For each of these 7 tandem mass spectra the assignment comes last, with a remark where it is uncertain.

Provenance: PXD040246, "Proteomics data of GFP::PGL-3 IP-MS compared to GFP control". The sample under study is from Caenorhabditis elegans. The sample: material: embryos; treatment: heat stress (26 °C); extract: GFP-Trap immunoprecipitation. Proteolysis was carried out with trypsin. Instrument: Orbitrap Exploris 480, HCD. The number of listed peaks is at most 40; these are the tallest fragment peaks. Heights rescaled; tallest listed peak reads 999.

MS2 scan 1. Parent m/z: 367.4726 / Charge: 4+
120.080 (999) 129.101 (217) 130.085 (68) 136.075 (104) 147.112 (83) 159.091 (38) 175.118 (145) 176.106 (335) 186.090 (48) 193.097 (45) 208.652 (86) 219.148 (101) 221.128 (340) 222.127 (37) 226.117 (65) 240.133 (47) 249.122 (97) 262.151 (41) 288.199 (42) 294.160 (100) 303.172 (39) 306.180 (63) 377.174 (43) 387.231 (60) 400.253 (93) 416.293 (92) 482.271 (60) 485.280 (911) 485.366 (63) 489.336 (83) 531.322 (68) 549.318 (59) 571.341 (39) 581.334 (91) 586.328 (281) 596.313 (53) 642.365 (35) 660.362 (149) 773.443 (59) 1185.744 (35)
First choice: IKQPQVIEDIRK - very likely
Precursor error: -0.3 ppm
Cleavages seen: 6 of 11
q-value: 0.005
Organism: Caenorhabditis elegans
Neutral mass: 1465.861 Da
Peak annotations:
147.11: y(1)+
416.29: y(3)+
208.65: y(3)++
531.32: y(4)+
660.36: y(5)+
773.44: y(6)+
387.23: y(6)++
549.32: y(9)++
129.10: y(1)-H2O+
130.09: y(1)-NH3+
642.37: y(5)-H2O+

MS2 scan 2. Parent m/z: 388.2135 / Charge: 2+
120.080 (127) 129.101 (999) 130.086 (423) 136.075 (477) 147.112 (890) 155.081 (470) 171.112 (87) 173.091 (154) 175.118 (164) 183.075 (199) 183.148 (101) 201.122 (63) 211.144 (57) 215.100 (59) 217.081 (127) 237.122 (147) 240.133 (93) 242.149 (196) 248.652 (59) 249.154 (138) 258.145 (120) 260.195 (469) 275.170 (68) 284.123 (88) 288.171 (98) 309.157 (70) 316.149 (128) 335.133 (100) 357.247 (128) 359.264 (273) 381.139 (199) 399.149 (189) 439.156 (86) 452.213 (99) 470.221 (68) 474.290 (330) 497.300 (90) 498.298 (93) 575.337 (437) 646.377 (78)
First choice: EATDVLK - near certain
Precursor error: +0.1 ppm
Cleavages seen: 6 of 6
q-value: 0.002
Organism: Caenorhabditis elegans
Neutral mass: 774.412 Da
Peak annotations:
147.11: y(1)+
260.20: y(2)+
359.26: y(3)+
474.29: y(4)+
575.34: y(5)+
288.17: y(5)++
646.38: y(6)+
129.10: y(1)-H2O+
130.09: y(1)-NH3+
183.08: b(2)-H2O+
284.12: b(3)-H2O+
399.15: b(4)-H2O+
173.09: a(2)+
215.10: internal DV
217.08: internal TD
316.15: internal TDV

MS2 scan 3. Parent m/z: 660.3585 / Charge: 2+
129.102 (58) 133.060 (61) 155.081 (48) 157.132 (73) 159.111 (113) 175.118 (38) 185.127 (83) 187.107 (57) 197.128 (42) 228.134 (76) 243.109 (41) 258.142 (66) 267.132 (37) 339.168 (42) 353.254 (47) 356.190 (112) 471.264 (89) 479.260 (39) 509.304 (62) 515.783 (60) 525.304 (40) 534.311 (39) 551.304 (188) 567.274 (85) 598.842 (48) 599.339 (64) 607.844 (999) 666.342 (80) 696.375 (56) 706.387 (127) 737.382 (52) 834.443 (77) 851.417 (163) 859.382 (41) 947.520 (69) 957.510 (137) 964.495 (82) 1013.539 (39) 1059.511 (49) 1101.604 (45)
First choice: no reliable match
Neutral mass: 1318.702 Da

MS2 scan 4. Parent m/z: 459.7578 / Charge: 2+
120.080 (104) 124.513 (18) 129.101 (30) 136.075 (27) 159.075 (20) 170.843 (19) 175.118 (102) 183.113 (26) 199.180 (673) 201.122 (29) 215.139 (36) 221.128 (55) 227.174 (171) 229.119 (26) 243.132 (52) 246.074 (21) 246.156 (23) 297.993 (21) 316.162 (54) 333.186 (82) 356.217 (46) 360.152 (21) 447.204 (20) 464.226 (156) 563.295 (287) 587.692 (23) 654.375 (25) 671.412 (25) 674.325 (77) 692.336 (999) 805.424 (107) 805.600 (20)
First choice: not identified
Neutral mass: 917.501 Da

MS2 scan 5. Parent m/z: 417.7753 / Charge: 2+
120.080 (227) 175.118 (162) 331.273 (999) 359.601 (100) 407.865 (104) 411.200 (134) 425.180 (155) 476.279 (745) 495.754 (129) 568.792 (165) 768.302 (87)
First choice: unknown
Neutral mass: 833.536 Da

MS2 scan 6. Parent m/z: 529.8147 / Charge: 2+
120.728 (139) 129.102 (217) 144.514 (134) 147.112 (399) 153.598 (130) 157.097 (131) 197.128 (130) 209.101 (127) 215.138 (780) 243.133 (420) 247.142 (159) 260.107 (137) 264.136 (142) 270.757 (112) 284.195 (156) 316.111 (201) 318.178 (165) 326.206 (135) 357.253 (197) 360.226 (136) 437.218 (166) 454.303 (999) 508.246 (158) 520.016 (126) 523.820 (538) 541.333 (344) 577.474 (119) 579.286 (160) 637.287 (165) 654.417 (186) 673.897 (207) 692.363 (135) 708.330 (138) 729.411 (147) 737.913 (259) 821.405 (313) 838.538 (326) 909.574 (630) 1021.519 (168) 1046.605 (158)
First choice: no confident match
Neutral mass: 1057.615 Da

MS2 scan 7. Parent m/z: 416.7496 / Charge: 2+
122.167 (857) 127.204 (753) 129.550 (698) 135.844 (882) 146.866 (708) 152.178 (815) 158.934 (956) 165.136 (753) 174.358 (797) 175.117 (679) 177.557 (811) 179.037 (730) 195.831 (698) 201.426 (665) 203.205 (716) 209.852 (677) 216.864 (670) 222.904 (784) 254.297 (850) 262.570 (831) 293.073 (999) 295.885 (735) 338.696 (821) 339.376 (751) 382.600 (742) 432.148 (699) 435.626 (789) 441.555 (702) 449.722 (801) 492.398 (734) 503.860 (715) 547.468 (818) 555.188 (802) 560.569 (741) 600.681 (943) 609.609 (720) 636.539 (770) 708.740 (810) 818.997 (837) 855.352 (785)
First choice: no reliable match
Neutral mass: 831.485 Da